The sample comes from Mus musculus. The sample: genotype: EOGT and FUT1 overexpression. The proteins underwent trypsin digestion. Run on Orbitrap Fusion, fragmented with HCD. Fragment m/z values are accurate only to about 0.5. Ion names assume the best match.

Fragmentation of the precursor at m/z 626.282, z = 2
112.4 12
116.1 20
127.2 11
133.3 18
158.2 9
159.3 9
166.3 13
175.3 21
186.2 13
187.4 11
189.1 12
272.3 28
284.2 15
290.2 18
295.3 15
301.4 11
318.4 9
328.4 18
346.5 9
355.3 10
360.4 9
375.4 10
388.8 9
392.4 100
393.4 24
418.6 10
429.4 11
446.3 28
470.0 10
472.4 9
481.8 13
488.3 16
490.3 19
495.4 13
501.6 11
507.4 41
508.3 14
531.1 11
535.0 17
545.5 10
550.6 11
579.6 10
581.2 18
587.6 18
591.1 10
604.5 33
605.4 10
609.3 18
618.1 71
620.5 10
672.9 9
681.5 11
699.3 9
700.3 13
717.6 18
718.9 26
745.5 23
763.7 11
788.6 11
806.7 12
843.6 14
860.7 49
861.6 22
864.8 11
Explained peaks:
158.2  y1-NH3
175.3  y1
392.4  y3
393.4  y3 M+1
429.4  b3-NH3
446.3  b3
490.3  y4-NH3
507.4  y4
508.3  y4 M+1
620.5  y5
745.5  b6
806.7  y7
860.7  b7
861.6  b7 M+1
Call: RC[Carbamidomethyl]ESVIN[Deamidated]GC[Carbamidomethyl]R
P(correct): 98%
PTMs: carbamidomethylation on C2, deamidation on N7 and carbamidomethylation on C9; Elemental formula: C47H82N18O18S2; Calculated monoisotopic mass: 1250.5496 Da; Intensity explained: 34%; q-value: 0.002; Observed mass: 1250.549 Da